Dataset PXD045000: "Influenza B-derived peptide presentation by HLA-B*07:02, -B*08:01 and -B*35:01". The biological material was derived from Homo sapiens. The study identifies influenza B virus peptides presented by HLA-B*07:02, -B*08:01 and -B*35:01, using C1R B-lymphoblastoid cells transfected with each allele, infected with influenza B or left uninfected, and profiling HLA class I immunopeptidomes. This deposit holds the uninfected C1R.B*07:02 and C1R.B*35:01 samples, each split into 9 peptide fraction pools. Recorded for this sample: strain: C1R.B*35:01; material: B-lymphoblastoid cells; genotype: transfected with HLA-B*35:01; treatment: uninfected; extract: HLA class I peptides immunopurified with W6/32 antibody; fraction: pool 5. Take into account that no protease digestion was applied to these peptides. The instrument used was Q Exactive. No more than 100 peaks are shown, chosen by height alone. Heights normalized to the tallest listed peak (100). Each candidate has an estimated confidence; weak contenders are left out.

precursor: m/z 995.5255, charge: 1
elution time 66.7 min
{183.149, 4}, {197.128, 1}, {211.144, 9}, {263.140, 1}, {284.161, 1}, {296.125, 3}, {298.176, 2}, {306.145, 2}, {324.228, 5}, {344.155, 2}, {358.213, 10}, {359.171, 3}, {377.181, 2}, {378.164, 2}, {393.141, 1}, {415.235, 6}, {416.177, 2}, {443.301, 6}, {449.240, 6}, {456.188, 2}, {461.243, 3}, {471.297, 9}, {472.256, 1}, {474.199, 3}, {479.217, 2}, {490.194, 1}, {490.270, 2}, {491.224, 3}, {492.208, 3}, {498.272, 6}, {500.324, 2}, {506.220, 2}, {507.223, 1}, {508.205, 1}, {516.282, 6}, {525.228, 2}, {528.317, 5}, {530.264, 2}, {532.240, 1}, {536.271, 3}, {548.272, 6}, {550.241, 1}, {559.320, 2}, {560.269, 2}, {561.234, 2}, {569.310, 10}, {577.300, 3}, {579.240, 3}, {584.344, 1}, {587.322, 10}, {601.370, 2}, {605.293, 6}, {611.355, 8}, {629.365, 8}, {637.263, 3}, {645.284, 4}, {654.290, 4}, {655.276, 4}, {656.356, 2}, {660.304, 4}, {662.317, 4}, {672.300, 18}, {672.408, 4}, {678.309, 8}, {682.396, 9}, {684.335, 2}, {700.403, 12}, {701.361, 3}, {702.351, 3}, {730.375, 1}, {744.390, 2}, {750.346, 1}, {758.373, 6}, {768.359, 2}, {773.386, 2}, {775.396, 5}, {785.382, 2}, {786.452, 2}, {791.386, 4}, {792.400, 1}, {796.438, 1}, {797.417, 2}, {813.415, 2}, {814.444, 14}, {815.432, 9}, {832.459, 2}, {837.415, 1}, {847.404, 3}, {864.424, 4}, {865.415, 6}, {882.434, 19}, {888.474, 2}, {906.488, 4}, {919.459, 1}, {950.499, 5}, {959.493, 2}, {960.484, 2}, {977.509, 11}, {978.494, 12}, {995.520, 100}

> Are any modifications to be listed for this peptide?
No, none.

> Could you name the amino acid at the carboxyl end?
It is tyrosine (Y).

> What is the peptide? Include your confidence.
IPIFGTANY
How sure: 0.99

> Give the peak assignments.
296.125: y2
525.228: y5
672.300: y6
785.382: y7
882.434: y8
211.144: b2
324.228: b3
471.297: b4
528.317: b5
629.365: b6
700.403: b7
814.444: b8
508.205: y5-NH3
654.290: y6-H2O
655.276: y6-NH3
768.359: y7-NH3
864.424: y8-H2O
865.415: y8-NH3
611.355: b6-H2O
682.396: b7-H2O
796.438: b8-H2O
797.417: b8-NH3
183.149: a2
443.301: a4
500.324: a5
601.370: a6
672.408: a7
786.452: a8
977.509: precursor-H2O
978.494: precursor-NH3
995.520: precursor
306.145: internal FGT
344.155: internal GTAN
358.213: internal PIF
377.181: internal FGTA
415.235: internal PIFG
516.282: internal PIFGT
587.322: internal PIFGTA